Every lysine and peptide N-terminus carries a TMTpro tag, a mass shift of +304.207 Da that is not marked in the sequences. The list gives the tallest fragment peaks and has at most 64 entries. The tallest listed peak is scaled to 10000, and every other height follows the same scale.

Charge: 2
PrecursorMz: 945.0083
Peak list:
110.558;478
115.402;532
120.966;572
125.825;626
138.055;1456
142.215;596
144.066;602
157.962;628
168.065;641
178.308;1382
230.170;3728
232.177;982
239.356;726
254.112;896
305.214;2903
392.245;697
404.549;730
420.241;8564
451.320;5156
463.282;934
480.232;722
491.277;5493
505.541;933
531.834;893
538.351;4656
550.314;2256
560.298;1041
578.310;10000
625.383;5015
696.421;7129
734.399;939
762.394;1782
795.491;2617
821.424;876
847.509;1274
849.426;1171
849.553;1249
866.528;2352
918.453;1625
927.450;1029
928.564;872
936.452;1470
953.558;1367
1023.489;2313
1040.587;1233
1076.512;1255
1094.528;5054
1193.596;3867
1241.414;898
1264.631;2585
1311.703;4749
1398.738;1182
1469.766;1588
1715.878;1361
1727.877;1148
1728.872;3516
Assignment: DASPSSSSAVASSK
Confidence: 0.99
Mods: only the fixed ones | Monoisotopic mass: 1888.0035 Da | Share of listed intensity explained: 76% | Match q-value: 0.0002 | Source protein: Periphilin-1 (Pphln1, Q8K2H1) | Species: Mus musculus
Fragment ions: cleaved tag at 305.21; a(1) at 392.25; b(1) at 420.24; y(1) at 451.32; a(2) at 463.28; b(2) at 491.28; y(2) at 538.35; a(3) at 550.31; b(3)-H2O at 560.30; b(3) at 578.31; y(3) at 625.38; y(4) at 696.42; a(5) at 734.40; b(5) at 762.39; y(5) at 795.49; b(6) at 849.43; y(6) at 866.53; b(7)-H2O at 918.45; b(7) at 936.45; y(7) at 953.56; b(8) at 1023.49; y(8) at 1040.59; b(9)-H2O at 1076.51; b(9) at 1094.53; b(10) at 1193.60; b(11) at 1264.63; y(11) at 1311.70; y(12) at 1398.74; y(13) at 1469.77

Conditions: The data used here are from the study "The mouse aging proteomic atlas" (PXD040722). Species of origin: Mus musculus. Sample details: strain: C57BL/6J; genotype: wild type; mixed in run: ages 6, 15, 24 and 30 months. Proteins were cut into peptides with trypsin. What were the spectra measured on? Orbitrap Fusion Lumos.